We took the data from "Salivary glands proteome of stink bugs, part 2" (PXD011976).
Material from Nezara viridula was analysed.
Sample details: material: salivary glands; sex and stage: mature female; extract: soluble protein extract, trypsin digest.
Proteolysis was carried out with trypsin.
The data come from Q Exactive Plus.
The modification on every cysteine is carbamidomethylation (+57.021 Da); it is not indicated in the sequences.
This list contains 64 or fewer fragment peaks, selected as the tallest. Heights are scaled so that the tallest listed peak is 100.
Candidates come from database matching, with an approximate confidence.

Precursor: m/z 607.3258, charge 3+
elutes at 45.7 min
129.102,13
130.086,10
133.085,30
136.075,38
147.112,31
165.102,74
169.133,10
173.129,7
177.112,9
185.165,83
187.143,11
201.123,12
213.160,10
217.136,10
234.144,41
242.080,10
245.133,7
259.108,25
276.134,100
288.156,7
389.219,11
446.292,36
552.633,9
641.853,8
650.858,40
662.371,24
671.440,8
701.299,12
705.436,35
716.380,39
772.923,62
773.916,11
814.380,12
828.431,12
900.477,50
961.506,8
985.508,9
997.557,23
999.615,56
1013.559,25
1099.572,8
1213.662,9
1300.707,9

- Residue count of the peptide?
  16 residues long.

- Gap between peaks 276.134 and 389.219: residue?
  Here the gap is 113.085, a match for leucine or isoleucine (L/I) with its residue mass of 113.084.

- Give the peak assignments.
  y1-18 129.102, y1-17 130.086, y1 147.112, SL-28 internal 173.129, LV-28 internal 185.165, SL internal 201.123, LV internal 213.160, LM-28 internal 217.136, y2 234.144, LM internal 245.133, b2-17 259.108, b2 276.134, SSL internal 288.156, b3 389.219, y4 446.292, y12-18^2+ 641.853, y12^2+ 650.858, y6 662.371, y13^2+ 716.380, y14^2+ 772.923, b15-18^2+ 828.431, y8 900.477, y9 1013.559, y12 1300.707

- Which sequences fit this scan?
  FQLMSSLITHTDLVSK (high)

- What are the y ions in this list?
  y1, y2, y4, y6, y8, y9, y12, y13 and y14.

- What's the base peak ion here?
  m/z 276.134 represents b2, namely the first 2 residues (FQ), charge 1+.

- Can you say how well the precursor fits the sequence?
  Theoretical m/z 607.3256; mass error +0.3 ppm.